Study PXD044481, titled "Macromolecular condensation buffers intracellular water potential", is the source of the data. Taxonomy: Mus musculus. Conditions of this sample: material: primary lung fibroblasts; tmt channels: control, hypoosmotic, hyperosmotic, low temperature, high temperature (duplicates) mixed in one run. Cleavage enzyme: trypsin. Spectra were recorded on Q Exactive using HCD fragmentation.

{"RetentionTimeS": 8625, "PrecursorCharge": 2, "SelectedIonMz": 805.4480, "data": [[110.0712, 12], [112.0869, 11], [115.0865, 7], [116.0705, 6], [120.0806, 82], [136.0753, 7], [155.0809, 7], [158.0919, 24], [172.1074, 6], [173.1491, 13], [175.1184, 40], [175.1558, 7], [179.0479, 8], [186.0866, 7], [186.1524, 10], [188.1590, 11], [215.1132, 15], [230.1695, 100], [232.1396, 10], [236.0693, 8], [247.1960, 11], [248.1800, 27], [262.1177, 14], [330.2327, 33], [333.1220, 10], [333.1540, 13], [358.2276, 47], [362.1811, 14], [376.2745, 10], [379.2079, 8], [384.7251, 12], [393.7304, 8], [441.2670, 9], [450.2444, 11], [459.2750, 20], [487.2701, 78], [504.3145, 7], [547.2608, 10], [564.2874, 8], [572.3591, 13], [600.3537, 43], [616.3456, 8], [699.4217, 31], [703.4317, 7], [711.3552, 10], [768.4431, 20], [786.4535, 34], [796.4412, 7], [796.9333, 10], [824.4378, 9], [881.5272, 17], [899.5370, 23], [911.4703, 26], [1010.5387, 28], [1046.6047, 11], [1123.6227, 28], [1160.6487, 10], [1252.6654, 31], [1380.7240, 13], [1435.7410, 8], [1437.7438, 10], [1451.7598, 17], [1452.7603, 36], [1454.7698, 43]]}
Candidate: (tmt)-QEIVSLFNAFGR, probability 0.99
Mods: a TMT 6/10/11-plex tag on the N-terminus
Molecular formula: C71[13C]4H117N18[15N]O20
Error: -0.8 ppm
Bonds covered: 11 of 11
Source protein: ERO1-like protein alpha (Ero1a, Q8R180)
Measured neutral mass: 1608.881 Da
Matched peaks: immonium R-NH3 (112.09), immonium F (120.08), y1-NH3 (158.09), y1 (175.12), internal NA (186.09), y2-NH3 (215.11), whole tag (230.17), y2 (232.14), internal FN (262.12), a1 (330.23), internal FNA (333.15), b1 (358.23), y3-NH3 (362.18), y3 (379.21), y4 (450.24), a2 (459.28), b2 (487.27), y5-NH3 (547.26), y5 (564.29), a3 (572.36), b3 (600.35), b4 (699.42), y6 (711.36), b5-H2O (768.44), b5 (786.45), precursor-H2O++ (796.44), precursor-NH3++ (796.93), y7 (824.44), b6-H2O (881.53), b6 (899.54), y8 (911.47), y9 (1010.54), b7 (1046.60), y10 (1123.62), b8 (1160.65), y11 (1252.67)